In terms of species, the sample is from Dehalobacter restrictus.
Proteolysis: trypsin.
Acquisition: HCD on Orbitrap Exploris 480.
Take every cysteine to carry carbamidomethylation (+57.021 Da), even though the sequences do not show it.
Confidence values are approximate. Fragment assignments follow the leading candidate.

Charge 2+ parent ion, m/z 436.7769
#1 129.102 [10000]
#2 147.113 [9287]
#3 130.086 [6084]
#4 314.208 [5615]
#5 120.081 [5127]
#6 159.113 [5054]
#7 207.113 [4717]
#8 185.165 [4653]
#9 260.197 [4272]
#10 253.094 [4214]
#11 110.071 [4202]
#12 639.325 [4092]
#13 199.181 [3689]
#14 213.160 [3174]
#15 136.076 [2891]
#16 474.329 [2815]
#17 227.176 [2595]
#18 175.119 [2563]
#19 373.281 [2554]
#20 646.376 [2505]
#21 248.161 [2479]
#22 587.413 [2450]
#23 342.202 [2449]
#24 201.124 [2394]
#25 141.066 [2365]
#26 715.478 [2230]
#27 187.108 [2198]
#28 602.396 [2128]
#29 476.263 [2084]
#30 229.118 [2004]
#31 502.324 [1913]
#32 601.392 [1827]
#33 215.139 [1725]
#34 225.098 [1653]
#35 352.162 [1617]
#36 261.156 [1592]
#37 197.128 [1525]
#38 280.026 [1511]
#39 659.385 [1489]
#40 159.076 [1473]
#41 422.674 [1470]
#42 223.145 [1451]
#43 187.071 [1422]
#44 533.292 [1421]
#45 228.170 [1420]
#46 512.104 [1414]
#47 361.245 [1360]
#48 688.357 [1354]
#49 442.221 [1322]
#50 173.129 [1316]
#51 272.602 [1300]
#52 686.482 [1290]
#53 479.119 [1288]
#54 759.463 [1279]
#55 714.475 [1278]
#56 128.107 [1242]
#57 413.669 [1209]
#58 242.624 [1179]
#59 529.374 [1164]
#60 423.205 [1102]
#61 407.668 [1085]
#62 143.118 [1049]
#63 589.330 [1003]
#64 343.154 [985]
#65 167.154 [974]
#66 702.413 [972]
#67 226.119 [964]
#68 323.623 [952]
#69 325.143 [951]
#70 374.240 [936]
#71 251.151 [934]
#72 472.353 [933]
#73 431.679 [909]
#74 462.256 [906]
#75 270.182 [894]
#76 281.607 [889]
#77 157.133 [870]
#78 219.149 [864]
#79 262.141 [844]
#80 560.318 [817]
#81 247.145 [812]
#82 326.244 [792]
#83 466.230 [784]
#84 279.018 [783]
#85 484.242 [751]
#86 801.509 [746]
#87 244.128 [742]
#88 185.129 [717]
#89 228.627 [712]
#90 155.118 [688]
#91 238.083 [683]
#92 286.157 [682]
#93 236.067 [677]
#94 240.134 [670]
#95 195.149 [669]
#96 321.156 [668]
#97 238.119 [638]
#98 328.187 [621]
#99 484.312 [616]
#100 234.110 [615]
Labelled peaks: y1-18 129.102; y1-17 130.086; y1 147.113; a2 159.076; b2 187.071; y2 248.161; y3 361.245; y4 474.329; y5 587.413; y6 686.482; y7 801.509
Best candidate: ADVILLTK
ID confidence: 99%
Other contenders: none found
Formula: C40H73N9O12; Calculated monoisotopic mass: 871.5379 Da; Mass error: +1.6 ppm; Share of listed intensity explained: 21%; Bond coverage: 7 of 7; Protein match: Hydrogenase nickel incorporation protein HypB (hypB, A0A857DIQ1); Species: Dehalobacter restrictus; Observed mass: 871.539 Da